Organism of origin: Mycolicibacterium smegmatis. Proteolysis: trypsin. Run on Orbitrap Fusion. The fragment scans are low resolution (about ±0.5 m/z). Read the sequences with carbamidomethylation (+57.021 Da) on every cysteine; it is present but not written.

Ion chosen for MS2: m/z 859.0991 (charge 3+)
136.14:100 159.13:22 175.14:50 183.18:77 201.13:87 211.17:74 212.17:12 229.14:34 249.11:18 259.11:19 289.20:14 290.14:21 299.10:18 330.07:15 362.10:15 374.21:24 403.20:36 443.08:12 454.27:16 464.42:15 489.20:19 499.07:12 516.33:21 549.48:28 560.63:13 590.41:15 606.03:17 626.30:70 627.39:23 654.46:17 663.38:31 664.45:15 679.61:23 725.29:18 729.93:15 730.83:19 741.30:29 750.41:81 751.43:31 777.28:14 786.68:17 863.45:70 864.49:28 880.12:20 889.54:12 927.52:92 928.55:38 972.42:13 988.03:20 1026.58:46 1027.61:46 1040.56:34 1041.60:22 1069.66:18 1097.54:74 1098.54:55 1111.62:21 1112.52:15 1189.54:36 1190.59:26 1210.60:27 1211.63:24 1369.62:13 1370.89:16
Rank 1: VEPLYSEWLTFIGISVDHAENR
Assignment confidence: secure
Elemental formula: C118H175N29O36 | Bonds covered: 13 of 21 | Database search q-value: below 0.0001 | Protein's organism: Mycolicibacterium smegmatis | Observed mass: 2574.275 Da
Fragment annotation:
136.14 100 imm. Y
159.13 22 imm. W
175.14 50 y1+
183.18 77 unknown
201.13 87 a2+
211.17 74 unknown
212.17 12 unknown
229.14 34 b2+
249.11 18 unknown
259.11 19 unknown
289.20 14 y2+
290.14 21 unknown
299.10 18 unknown
330.07 15 unknown
362.10 15 unknown
374.21 24 unknown
403.20 36 unknown
443.08 12 unknown
454.27 16 unknown
464.42 15 y8++
489.20 19 y4+
499.07 12 unknown
516.33 21 unknown
549.48 28 y10++
560.63 13 unknown
590.41 15 unknown
606.03 17 y11++
626.30 70 y5+
627.39 23 y5+ isotope
654.46 17 unknown
663.38 31 unknown
664.45 15 unknown
679.61 23 y12++
725.29 18 unknown
729.93 15 y13++
730.83 19 unknown
741.30 29 y6+
750.41 81 unknown
751.43 31 unknown
777.28 14 unknown
786.68 17 y14++
863.45 70 unknown
864.49 28 unknown
880.12 20 unknown
889.54 12 unknown
927.52 92 y8+
928.55 38 y8+ isotope
972.42 13 unknown
988.03 20 unknown
1026.58 46 unknown
1027.61 46 unknown
1040.56 34 y9+
1041.60 22 y9+ isotope
1069.66 18 unknown
1097.54 74 y10+
1098.54 55 y10+ isotope
1111.62 21 unknown
1112.52 15 unknown
1189.54 36 unknown
1190.59 26 unknown
1210.60 27 y11+
1211.63 24 y11+ isotope
1369.62 13 unknown
1370.89 16 unknown